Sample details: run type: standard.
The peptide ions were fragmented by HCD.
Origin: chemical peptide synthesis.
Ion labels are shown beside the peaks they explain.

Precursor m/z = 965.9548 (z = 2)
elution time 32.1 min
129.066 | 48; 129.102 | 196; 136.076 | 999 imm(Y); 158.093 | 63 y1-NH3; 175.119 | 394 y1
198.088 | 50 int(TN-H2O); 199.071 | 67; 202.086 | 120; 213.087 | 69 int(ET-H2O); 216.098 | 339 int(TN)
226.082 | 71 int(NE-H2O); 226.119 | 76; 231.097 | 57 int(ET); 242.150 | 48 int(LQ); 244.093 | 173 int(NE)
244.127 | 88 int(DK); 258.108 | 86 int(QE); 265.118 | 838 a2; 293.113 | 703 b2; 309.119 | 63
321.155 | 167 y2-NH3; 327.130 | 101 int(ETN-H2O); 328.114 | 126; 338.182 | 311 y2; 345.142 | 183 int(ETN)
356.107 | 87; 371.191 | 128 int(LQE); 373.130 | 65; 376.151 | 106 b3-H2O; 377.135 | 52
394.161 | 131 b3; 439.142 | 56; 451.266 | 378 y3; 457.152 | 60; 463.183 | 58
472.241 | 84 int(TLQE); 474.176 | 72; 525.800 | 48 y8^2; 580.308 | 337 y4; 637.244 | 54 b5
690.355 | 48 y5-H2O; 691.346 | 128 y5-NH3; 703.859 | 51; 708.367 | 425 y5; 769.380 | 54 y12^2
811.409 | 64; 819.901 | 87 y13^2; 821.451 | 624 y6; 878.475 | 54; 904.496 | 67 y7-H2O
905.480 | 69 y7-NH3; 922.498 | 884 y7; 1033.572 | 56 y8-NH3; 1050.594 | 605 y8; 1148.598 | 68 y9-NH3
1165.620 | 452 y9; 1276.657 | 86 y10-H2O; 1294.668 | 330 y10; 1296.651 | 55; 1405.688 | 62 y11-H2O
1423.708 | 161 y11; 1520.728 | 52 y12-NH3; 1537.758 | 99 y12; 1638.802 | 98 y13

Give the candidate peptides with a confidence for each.
YETNEEDKTLQEIYR (confidence 0.99)

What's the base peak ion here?
The ion imm(Y) gives the peak at m/z 136.076; it corresponds to the immonium ion of tyrosine.

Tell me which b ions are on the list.
b2, b3 and b5.